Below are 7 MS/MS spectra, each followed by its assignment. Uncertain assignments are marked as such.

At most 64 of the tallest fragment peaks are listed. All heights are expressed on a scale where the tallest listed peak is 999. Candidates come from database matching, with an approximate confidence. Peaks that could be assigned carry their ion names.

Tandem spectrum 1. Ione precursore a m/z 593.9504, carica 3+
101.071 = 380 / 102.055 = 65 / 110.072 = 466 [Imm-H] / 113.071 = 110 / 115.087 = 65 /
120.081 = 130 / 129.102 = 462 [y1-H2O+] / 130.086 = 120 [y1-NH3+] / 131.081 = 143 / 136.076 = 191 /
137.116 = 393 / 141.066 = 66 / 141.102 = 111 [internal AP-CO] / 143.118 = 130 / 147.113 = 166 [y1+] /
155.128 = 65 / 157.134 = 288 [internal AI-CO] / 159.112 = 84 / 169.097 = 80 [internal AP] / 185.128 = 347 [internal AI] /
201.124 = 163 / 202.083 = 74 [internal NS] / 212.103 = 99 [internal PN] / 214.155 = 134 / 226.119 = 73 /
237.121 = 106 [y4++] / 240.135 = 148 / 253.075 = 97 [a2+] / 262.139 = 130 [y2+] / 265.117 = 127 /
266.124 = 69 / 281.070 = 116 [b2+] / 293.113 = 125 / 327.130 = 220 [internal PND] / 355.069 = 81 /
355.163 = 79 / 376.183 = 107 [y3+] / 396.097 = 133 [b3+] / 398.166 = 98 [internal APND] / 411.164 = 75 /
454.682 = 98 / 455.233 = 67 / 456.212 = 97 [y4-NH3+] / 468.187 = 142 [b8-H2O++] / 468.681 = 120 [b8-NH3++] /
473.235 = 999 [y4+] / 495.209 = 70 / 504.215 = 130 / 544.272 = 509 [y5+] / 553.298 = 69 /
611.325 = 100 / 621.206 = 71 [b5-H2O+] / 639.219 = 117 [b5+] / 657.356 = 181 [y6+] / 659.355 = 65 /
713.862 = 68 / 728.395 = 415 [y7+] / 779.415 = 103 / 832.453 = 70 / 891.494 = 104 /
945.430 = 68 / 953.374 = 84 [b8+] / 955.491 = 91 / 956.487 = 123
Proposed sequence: C[Pyro-carbamidomethyl]HDKDINSVAIAPNDK (prob. 75%)
Measured neutral mass: 1778.829 Da

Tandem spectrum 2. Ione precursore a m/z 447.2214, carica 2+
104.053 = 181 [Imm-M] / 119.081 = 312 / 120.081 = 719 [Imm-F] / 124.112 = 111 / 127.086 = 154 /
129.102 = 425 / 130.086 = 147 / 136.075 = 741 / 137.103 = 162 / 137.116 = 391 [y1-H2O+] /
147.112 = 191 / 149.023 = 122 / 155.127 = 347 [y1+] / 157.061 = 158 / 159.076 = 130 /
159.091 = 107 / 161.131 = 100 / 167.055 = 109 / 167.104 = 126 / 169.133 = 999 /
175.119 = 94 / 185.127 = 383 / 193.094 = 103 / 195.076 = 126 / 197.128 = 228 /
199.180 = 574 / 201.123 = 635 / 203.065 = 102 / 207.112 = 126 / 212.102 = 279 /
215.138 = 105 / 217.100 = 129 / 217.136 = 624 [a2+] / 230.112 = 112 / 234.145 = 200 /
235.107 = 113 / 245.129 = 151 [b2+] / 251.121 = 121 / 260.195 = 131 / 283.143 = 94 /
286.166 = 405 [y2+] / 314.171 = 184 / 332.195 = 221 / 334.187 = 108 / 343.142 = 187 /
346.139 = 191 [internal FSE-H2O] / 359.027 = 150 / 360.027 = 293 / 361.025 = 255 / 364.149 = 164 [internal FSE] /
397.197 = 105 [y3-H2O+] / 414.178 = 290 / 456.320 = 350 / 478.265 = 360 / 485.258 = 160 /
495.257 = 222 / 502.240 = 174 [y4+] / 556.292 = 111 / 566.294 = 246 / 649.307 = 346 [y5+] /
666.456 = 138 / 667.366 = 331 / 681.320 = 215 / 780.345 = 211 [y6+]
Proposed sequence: IMFSEMK[Label:13C(6)15N(2)] (prob. 85%)
Formula: C33[13C]6H64N6[15N]2O11S2 | Monoisotopic mass: 892.4278 Da | Mass error: +0.5 ppm | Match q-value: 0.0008 | Protein: DNA ligase 3 (LIG3, P49916) | Protein positions: 628-634 | Measured neutral mass: 892.428 Da

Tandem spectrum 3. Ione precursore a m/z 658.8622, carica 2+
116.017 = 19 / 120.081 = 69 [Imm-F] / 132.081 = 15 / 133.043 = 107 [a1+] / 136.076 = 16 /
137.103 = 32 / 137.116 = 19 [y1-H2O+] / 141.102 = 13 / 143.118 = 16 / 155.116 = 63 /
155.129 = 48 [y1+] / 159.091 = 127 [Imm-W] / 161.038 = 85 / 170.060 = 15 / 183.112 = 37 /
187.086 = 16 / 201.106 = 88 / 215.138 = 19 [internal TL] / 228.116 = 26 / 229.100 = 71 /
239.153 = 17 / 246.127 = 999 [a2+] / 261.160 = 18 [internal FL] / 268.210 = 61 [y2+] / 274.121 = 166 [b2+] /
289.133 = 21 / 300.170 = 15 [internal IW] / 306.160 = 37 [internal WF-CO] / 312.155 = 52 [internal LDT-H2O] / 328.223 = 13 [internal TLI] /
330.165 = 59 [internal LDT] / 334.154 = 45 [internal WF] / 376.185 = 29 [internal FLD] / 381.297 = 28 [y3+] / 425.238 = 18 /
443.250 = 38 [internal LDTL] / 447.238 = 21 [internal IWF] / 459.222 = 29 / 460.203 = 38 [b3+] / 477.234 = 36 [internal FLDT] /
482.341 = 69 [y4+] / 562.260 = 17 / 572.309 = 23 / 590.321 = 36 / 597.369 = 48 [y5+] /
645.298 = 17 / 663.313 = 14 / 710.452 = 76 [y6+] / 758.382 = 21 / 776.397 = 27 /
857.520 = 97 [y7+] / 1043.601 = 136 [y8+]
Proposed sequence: C[Carbamidomethyl]IWFLDTLIK[Label:13C(6)15N(2)] (prob. 99%)
Formula: C57[13C]6H97N11[15N]2O15S | Monoisotopic mass: 1315.7090 Da | Mass error: +0.7 ppm | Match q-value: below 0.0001 | Protein: DNA-directed RNA polymerase I subunit RPA49 (POLR1E, Q9GZS1) | Protein positions: 276-285 | Measured neutral mass: 1315.710 Da

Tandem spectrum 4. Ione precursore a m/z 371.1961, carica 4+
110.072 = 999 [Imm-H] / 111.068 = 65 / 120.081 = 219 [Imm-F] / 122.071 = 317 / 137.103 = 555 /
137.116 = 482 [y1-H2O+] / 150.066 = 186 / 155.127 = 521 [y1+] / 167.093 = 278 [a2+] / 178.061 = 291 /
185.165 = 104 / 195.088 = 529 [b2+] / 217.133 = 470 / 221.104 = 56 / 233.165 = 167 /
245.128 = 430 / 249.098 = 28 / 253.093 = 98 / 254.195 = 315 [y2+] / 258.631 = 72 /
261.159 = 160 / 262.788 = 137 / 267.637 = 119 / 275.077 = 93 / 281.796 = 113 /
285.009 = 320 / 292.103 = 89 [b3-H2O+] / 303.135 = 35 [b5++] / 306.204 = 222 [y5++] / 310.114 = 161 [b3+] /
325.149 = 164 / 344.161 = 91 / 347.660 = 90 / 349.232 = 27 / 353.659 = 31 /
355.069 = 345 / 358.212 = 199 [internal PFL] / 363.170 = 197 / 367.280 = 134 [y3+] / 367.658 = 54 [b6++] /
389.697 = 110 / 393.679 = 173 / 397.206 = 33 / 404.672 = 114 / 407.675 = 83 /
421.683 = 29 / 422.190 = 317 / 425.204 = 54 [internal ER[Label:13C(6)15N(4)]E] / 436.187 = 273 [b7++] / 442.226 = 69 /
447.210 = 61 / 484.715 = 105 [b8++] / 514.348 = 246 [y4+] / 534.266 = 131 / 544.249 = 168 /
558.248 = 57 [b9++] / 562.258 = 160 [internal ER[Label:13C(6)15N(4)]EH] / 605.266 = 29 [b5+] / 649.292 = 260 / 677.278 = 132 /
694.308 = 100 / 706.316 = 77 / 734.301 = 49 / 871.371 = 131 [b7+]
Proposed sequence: GHDER[Label:13C(6)15N(4)]EHPFLVK[Label:13C(6)15N(2)] (prob. 99%)
Formula: C53[13C]12H98N14[15N]6O19 | Monoisotopic mass: 1480.7542 Da | Mass error: +0.8 ppm | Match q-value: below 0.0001 | Protein: DNA-dependent protein kinase catalytic subunit (PRKDC, P78527) | Protein positions: 3742-3753 | Measured neutral mass: 1480.755 Da

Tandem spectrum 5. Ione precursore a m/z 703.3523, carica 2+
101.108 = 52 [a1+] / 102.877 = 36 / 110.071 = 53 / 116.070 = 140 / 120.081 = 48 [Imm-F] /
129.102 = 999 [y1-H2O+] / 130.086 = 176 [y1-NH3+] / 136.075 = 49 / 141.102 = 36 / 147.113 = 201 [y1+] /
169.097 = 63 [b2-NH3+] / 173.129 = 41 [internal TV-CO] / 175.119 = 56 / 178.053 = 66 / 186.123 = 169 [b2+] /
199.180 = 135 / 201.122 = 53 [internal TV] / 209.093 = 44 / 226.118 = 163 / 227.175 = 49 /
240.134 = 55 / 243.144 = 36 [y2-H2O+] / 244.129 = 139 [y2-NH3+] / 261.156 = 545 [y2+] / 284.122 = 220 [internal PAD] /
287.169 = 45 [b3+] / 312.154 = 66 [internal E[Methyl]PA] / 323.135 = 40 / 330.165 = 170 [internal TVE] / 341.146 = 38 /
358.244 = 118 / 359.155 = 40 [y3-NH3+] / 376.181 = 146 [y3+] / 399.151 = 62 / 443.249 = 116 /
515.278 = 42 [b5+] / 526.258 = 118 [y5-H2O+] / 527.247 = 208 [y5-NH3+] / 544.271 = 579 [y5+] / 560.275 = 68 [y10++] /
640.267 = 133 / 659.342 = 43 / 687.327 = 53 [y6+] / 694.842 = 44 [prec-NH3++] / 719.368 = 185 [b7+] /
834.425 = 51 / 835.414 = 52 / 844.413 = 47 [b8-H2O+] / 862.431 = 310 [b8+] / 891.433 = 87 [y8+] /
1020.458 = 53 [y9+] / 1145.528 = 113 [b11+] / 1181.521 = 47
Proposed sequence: KGTVEGFE[Methyl]PADNK (prob. 90%)
Formula: C61H96N16O22 | Monoisotopic mass: 1404.6885 Da | Mass error: +1.1 ppm | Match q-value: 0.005 | Protein: Signal recognition particle 14 kDa protein (SRP14, P37108) | Protein positions: 43-55 | Measured neutral mass: 1404.690 Da

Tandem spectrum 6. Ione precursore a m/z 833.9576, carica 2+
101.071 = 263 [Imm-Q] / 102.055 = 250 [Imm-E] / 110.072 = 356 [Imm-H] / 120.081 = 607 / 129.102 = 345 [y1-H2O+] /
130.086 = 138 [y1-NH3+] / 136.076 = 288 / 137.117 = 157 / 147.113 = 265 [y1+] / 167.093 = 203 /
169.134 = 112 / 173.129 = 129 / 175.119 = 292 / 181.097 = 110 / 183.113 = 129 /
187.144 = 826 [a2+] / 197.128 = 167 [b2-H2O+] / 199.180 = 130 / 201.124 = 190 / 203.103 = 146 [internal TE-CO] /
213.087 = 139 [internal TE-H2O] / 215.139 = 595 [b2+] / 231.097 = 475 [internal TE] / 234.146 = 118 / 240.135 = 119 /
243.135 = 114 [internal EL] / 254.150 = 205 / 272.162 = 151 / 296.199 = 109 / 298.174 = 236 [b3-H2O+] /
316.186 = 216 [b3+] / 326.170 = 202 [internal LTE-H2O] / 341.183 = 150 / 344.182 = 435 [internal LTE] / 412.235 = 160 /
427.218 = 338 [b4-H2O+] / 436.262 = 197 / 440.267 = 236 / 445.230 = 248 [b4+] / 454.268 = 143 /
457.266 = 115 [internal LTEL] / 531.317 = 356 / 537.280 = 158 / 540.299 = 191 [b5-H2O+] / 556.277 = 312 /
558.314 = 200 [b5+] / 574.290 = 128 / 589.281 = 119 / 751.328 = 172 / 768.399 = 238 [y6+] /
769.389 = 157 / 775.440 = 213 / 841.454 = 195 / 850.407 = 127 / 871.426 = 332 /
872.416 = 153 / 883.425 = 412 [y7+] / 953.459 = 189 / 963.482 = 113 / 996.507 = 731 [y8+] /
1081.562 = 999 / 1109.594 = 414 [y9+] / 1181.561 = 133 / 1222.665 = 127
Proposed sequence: TLTELILDAQEH[Carbamidomethyl]VK (prob. 70%)
Measured neutral mass: 1665.901 Da

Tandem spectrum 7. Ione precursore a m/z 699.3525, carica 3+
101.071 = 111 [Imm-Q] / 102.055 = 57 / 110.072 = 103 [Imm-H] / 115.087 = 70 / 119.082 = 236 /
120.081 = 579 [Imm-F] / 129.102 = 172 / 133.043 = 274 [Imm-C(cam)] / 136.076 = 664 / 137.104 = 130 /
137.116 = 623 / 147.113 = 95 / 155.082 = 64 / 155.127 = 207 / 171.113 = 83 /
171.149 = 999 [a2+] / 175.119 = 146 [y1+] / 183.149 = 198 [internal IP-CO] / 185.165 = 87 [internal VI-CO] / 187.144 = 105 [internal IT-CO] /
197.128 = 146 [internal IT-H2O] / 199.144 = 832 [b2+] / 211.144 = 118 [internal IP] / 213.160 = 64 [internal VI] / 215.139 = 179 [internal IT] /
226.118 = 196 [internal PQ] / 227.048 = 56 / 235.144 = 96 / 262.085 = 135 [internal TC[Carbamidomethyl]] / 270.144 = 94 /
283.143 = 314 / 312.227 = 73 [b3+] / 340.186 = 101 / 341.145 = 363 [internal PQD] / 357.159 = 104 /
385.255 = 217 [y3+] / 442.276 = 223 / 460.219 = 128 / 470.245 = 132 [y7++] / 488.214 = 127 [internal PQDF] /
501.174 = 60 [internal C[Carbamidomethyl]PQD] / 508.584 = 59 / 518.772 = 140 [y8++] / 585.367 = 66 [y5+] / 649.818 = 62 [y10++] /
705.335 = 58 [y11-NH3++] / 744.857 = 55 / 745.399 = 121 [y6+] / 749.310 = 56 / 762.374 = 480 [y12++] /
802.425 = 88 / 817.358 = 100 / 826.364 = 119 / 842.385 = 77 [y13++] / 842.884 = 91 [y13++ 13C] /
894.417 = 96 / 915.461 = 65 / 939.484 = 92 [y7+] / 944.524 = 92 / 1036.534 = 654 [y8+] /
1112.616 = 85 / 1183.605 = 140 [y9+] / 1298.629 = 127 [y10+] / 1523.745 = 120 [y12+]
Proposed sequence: VVITC[Carbamidomethyl]PQDFPH[Carbamidomethyl]C[Carbamidomethyl]SIPLR (prob. 90%)
Formula: C92H146N26O26S2 | Monoisotopic mass: 2095.0343 Da | Mass error: +0.7 ppm | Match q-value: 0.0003 | Protein: Mediator of DNA damage checkpoint protein 1 (MDC1, Q14676) | Protein positions: 2038-2054 | Measured neutral mass: 2095.036 Da

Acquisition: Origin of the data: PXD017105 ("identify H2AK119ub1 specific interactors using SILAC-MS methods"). Source species: Homo sapiens. Experimental condition: strain: HEK293T; material: nuclear extract pull-down; extract: mononucleosome pull-down, in-gel digest; bait: H2AK119ub1 mononucleosome and unmodified H2A mononucleosome mixed. Proteins were proteolysed with trypsin. Spectra were recorded on Q Exactive using HCD fragmentation.